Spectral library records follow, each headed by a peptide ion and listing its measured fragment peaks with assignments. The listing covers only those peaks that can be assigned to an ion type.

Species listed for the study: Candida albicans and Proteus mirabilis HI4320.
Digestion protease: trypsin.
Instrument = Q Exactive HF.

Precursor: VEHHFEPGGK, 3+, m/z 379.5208
* 120.081 [609] immonium F
* 129.102 [578] y1-H2O
* 130.087 [277] y1-NH3
* 147.113 [261] y1
* 155.081 [153] internal PG
* 186.124 [129] y2-H2O
* 201.124 [220] a2
* 204.134 [336] y2
* 212.102 [116] internal PGG
* 239.115 [45] internal EH-CO
* 247.130 [84] internal HH-CO
* 249.098 [215] internal EH-H2O
* 257.140 [82] internal HF-CO
* 261.156 [502] y3
* 267.109 [320] internal EH
* 275.125 [205] internal HH
* 285.135 [219] internal HF
* 340.198 [94] y4-H2O
* 348.168 [40] b3-H2O
* 358.209 [999] y4
* 366.178 [151] b3
* 396.167 [306] internal HFE-H2O
* 414.178 [177] internal HFE
* 422.192 [37] internal HHF
* 469.241 [213] y5-H2O
* 475.243 [109] a4
* 487.248 [69] y5
* 503.237 [110] b4
* 551.237 [100] internal EHHF
* 634.321 [129] y6
* 771.379 [109] y7
Estimated confidence: firm

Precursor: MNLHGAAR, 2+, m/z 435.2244
* 158.093 [223] y1-NH3
* 175.119 [896] y1
* 195.088 [121] internal HG
* 218.096 [55] a2
* 223.155 [70] internal LH-CO
* 229.064 [167] b2-NH3
* 229.130 [119] y2-NH3
* 246.091 [405] b2
* 251.151 [105] internal LH
* 256.140 [172] y5^2
* 266.125 [66] internal HGA
* 317.193 [81] y3
* 337.161 [68] internal HGAA
* 357.187 [68] y4-NH3
* 374.215 [999] y4
* 494.245 [103] y5-NH3
* 511.274 [629] y5
* 624.360 [221] y6
* 721.375 [47] y7-NH3
* 738.399 [147] y7
Estimated confidence: firm

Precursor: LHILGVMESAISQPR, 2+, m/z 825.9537
* 158.093 [14] y1-NH3
* 175.119 [40] y1
* 199.181 [19] internal IL-CO
* 223.155 [217] a2
* 227.176 [14] internal IL
* 251.150 [999] b2
* 255.146 [49] y2-NH3
* 261.090 [12] internal ME
* 272.172 [65] y2
* 284.198 [19] internal ILG
* 336.238 [10] a3
* 346.224 [70] b3-H2O
* 364.234 [479] b3
* 383.267 [11] internal ILGV
* 400.232 [17] y3
* 419.162 [11] internal MESA
* 421.257 [23] internal HILG
* 477.318 [22] b4
* 487.262 [43] y4
* 506.346 [13] a5
* 534.341 [32] b5
* 600.347 [20] y5
* 605.413 [12] a6
* 633.405 [34] b6
* 671.387 [27] y6
* 758.415 [109] y7
* 887.456 [57] y8
* 1018.501 [155] y9
* 1117.569 [42] y10
* 1174.588 [261] y11
* 1287.672 [296] y12
* 1400.756 [191] y13
Estimated confidence: firm

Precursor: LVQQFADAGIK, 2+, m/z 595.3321
* 120.081 [999] immonium F
* 129.066 [108] internal AG
* 129.102 [427] y1-H2O
* 130.086 [150] y1-NH3
* 147.112 [200] y1
* 185.164 [453] a2
* 191.116 [224] internal FA-CO
* 213.159 [107] b2
* 219.113 [155] internal FA
* 228.134 [42] internal VQ
* 242.149 [41] internal AGI
* 244.093 [48] internal DAG
* 257.125 [120] internal QQ
* 260.196 [66] y2
* 315.129 [45] internal ADAG
* 317.217 [111] y3
* 334.140 [60] internal FAD
* 388.254 [330] y4
* 503.283 [167] y5
* 574.318 [165] y6
* 721.386 [190] y7
* 832.421 [73] y8-NH3
* 960.471 [68] y9-NH3
Estimated confidence: firm

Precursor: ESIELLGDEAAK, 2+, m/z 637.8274
* 129.102 [999] y1-H2O
* 130.087 [290] y1-NH3
* 147.112 [381] y1
* 199.071 [316] b2-H2O
* 201.123 [321] y2-NH3
* 217.081 [263] b2
* 218.149 [251] y2
* 312.155 [349] b3-H2O
* 418.229 [277] y4
* 441.195 [295] b4-H2O
* 590.276 [700] y6
* 703.359 [651] y7
* 816.444 [354] y8
* 945.479 [198] y9
Estimated confidence: firm